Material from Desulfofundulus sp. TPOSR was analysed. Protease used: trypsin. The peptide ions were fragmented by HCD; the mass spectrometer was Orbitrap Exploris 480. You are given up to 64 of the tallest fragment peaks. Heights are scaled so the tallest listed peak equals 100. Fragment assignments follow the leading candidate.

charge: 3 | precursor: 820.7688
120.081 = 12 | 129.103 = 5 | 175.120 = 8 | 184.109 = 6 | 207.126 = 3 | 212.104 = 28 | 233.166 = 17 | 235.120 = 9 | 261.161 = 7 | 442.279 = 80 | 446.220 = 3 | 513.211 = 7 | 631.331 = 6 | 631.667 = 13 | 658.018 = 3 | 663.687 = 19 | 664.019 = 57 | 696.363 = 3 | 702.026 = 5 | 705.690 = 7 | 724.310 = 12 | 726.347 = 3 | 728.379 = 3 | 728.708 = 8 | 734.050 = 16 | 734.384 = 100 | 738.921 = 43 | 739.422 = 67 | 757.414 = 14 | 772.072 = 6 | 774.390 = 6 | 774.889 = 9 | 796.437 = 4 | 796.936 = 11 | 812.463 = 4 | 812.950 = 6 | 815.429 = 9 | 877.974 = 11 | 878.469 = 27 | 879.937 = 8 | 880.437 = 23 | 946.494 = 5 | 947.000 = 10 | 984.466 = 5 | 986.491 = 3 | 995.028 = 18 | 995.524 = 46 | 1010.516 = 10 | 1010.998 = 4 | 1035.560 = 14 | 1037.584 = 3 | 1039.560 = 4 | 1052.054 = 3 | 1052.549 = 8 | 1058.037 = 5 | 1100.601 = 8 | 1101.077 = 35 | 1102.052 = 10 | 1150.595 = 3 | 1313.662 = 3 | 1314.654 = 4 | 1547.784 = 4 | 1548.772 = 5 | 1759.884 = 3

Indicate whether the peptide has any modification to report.
No reportable modification.

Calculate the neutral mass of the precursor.
Subtract 1.00728 from the m/z and multiply the result by 3: 2459.285 Da.

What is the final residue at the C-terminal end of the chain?
Arginine (R).

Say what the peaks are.
y1 +R (175.120) | y4 +PAV (442.279) | y7 +GND (728.379) | y10 +PLT (1039.560) | y14++ (738.921) | y15++ +D (796.437) | y16++ +Y (877.974) | y17++ +H (946.494) | y18++ +P (995.028) | y19++ +N (1052.054) | y20+++ +P (734.050) | b2 +FL (261.161) | b8 (984.466) | a2 (233.166) | internal-PNPH (446.220) | internal-PHYD (513.211) | internal-PNPHYD (724.310) | immonium F (120.081) | y14++ isotope (739.422) | y17++ isotope (947.000) | y19++ isotope (1052.549)

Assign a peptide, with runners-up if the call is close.
FLPNPHYDPALRPLTGNDPAVR (almost certain, 99%)